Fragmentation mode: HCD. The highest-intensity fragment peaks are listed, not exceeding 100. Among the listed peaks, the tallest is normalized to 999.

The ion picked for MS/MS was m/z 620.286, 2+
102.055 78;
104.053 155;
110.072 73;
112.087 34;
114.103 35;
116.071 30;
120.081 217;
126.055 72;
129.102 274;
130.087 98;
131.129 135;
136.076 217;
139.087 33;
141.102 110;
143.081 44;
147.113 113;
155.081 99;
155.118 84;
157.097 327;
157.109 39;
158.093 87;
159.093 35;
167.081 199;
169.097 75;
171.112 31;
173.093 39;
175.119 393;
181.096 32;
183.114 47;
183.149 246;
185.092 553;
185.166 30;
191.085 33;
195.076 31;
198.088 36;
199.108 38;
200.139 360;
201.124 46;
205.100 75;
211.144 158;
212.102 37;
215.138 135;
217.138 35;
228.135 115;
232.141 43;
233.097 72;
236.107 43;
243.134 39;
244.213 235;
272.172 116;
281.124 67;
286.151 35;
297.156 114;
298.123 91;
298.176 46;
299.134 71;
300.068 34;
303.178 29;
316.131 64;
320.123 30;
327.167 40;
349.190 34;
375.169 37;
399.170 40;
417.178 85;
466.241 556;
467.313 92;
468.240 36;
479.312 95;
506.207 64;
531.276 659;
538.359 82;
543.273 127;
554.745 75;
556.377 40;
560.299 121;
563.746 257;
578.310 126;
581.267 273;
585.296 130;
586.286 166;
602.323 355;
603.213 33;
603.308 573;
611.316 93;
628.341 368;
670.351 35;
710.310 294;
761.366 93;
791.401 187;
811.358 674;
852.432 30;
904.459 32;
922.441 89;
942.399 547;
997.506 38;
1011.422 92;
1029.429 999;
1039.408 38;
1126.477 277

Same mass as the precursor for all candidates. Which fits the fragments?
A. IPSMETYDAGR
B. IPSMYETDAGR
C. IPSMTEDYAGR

Candidate C, IPSMTEDYAGR.

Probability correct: 0.99
What each peak is:
immonium E	102.055
immonium M	104.053
immonium R-NH3	112.087
immonium Y	136.076
y1-H2O	157.109
y1-NH3	158.093
y1	175.119
a2	183.149
b2	211.144
y2	232.141
y3-NH3	286.151
int(PSM-H2O)	298.123
b3	298.176
y3	303.178
int(PSM)	316.131
int(PSMT)	417.178
y4	466.241
y10-H2O 2+	554.745
y10 2+	563.746
y5	581.267
y6	710.310
y7	811.358
y8	942.399
y9-H2O	1011.422
y9	1029.429
y10	1126.477